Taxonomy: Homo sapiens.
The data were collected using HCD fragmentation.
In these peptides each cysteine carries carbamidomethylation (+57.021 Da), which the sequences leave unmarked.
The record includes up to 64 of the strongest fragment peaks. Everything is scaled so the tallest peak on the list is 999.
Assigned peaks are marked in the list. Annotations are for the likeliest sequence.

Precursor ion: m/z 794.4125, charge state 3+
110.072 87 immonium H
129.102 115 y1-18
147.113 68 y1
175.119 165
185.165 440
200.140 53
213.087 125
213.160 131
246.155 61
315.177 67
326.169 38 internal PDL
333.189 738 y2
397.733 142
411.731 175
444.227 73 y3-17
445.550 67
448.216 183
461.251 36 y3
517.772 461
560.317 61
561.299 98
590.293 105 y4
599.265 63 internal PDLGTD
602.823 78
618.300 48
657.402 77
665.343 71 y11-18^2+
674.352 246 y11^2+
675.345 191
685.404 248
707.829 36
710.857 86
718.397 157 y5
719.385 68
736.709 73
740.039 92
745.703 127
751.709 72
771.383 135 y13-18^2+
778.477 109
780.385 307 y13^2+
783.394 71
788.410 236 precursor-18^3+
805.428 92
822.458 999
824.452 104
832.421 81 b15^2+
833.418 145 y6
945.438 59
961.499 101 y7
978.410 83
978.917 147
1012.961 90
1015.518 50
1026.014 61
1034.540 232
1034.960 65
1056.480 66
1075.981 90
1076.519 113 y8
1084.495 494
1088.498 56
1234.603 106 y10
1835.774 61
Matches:
1. [Carbamyl]-VSLKTLHPDLGTDKDKEQWK, 0.90
Formula: C105H169N29O34
Theoretical neutral mass: 2380.2387 Da
Precursor mass error: -9.7 ppm
Explained intensity: 32%
Taxon: Homo sapiens
Stretches of unproven order: V1-H7, P8-D9, G11-T12